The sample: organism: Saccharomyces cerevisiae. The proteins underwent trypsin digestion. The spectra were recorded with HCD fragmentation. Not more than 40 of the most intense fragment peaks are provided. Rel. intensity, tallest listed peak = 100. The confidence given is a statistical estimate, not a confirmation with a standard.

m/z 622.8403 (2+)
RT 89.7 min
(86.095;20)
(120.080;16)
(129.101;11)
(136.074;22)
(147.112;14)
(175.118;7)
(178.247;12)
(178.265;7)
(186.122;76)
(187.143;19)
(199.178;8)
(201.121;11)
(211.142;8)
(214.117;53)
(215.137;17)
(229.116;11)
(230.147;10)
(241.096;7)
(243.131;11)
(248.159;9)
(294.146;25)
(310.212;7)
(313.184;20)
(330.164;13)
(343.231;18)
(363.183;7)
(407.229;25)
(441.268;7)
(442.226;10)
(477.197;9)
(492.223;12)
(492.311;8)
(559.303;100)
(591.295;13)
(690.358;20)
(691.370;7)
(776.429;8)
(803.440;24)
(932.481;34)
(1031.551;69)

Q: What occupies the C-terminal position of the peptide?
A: Lysine, i.e. K.

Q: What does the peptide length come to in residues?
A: Number of residues: 11.

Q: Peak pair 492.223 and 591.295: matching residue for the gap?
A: They sit 99.072 apart, and that matches valine (V) (residue mass 99.068).

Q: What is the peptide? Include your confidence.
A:
1. NVVEIVVEDTK, 0.99

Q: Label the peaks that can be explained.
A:
* 86.095 = immonium L/I
* 129.101 = y1-H2O
* 147.112 = y1
* 186.122 = a2
* 201.121 = int VE-CO
* 214.117 = b2
* 215.137 = int EI-CO
* 229.116 = int VE
* 230.147 = y2-H2O
* 243.131 = int EI
* 248.159 = y2
* 313.184 = b3
* 363.183 = y3
* 441.268 = int VVEI
* 442.226 = b4
* 492.223 = y4
* 591.295 = y5
* 690.358 = y6
* 803.440 = y7
* 932.481 = y8
* 1031.551 = y9